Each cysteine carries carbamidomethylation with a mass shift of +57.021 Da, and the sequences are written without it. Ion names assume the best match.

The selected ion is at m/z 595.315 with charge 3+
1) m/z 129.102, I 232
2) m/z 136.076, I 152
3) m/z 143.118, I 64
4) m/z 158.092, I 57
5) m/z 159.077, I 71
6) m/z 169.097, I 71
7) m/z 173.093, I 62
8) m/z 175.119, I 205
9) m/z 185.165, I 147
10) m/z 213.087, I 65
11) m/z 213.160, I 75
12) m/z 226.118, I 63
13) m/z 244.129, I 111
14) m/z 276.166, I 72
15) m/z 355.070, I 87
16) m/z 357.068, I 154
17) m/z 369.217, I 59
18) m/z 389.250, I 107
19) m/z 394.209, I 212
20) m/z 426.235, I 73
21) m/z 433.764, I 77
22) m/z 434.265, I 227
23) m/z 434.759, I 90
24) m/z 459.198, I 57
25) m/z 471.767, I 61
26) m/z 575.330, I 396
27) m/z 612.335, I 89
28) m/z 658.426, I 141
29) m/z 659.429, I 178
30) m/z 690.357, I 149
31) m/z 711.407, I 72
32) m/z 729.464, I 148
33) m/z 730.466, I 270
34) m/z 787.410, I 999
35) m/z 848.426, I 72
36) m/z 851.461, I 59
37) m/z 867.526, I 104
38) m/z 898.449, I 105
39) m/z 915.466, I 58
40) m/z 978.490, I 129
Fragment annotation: y1 175.119; y2 276.166; y3 389.250; y4 575.330; y5 690.357; y6 787.410; y6²⁺ 394.209; y7 915.466; b6 612.335; b7 711.407; y1-NH3 158.092; y7-NH3 898.449; b9-H2O 851.461; b9-H2O²⁺ 426.235; int(GT) 159.077; int(PA) 169.097; int(AT) 173.093; int(PD) 213.087; int(QP) 226.118; int(DK) 244.129
ID: VDKPATVGTQPDWLTR (0.99)
Modified residues: none | Elemental formula: C79H126N22O25 | Calculated monoisotopic mass: 1782.9264 Da | Intensity explained: 55% | Cleavages seen: 9 of 15 | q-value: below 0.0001 | From protein: Fatty acid-CoA racemase (FRAAL4768, Q0RGH8) | Position in protein: 24-39 | Order taken from the database: V1-T6, G8-T9

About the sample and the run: Species: Frankia alni ACN14a. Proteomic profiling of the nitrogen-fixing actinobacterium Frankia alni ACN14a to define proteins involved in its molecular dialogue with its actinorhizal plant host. The sample: strain: ACN14a. Proteins were cut into peptides with trypsin. Acquisition instrument: Q Exactive.